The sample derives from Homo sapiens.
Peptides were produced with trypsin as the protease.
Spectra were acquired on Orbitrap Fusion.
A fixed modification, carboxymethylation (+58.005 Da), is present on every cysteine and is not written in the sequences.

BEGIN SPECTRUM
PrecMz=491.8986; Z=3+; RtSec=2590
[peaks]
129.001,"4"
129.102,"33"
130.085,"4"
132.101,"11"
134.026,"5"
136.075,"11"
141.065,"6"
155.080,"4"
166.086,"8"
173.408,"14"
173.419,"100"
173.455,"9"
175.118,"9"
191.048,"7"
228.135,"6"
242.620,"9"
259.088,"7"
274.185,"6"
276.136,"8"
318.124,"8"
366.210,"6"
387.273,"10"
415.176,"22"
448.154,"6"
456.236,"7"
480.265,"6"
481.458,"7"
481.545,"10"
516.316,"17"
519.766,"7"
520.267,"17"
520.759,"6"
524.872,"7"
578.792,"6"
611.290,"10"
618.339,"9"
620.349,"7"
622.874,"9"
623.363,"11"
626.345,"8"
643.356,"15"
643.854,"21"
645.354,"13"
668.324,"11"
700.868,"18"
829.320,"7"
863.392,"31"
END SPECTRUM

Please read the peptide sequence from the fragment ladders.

For the precursor at m/z 491.8986 in charge state 3+, the neutral mass is 1472.674 Da.

y series (read from the C-terminus; start 19.018, water plus a proton):
y1 175.118: +156.100 = R
y2 274.185: +99.067 = V
y3 387.273: +113.088 = L/I
y4 516.316: +129.043 = E
y5 645.354: +129.038 = E
y7 863.392: +218.038 = perhaps C(+58.01) + G (order unknown)
Beyond the last y ion, up to the whole peptide (MH+): 610.29 = residues not identified by this step

Here is the b series, read from the N-terminus and starting from a proton (1.007):
b2 318.124: +317.117 = perhaps C(+58.01) + R, or M + W (order unknown)
b3 415.176: +97.052 = P
b5 611.290: +196.114 = perhaps P + V (order unknown)
b6 668.324: +57.034 = G
b7 829.320: +160.996 = C(+58.01)

Reading, N- to C-terminus: <317.117>P<196.114>GCEELVR (unresolved stretches are given as masses). L = Leu or Ile.

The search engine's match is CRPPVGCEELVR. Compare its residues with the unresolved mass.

- C(cm)R: calculated 317.116, observed 317.117
- PV: calculated 196.121, observed 196.114
The whole peptide comes to 1472.675 Da, against 1472.674 measured.

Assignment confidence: secure
Identified fragments:
a1	134.026
y1	175.118
y2	274.185
b2	318.124
y3	387.273
b3	415.176
y4	516.316
y10^2	578.792
b5	611.290
y5	645.354
b6	668.324
b7	829.320
y7	863.392